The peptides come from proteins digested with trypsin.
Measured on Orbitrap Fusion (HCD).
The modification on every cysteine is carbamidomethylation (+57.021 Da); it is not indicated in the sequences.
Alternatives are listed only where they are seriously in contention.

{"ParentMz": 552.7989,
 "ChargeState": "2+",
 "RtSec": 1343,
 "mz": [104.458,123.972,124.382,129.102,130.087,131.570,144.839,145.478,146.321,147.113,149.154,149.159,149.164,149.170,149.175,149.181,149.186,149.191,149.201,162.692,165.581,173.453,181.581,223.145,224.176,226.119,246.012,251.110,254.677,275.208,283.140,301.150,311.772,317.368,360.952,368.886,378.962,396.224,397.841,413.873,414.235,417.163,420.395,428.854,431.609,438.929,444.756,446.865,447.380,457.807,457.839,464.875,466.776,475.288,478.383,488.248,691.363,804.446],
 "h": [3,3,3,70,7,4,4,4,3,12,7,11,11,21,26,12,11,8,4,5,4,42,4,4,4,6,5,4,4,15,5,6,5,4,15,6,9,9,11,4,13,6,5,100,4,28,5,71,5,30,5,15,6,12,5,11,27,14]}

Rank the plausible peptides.
GDKLTDAEKK - 99%

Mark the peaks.
y1 +K at 147.113, y2 +K at 275.208, y4 +AE at 475.288, y6 +TD at 691.363, y7 +L at 804.446, y8++ +K at 466.776, b3 +GDK at 301.150, b4 +L at 414.235, y1-H2O at 129.102, y1-NH3 at 130.087, b3-H2O at 283.140, b4-H2O at 396.224

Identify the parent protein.
Outer membrane protein (HMPREF0397_1767, D5REY2), residues 72 to 81.

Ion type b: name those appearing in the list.
b3 and b4.

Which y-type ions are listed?
y1, y2, y4, y6, y7 and y8.

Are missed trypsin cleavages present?
It contains 2, located after K3 and K9.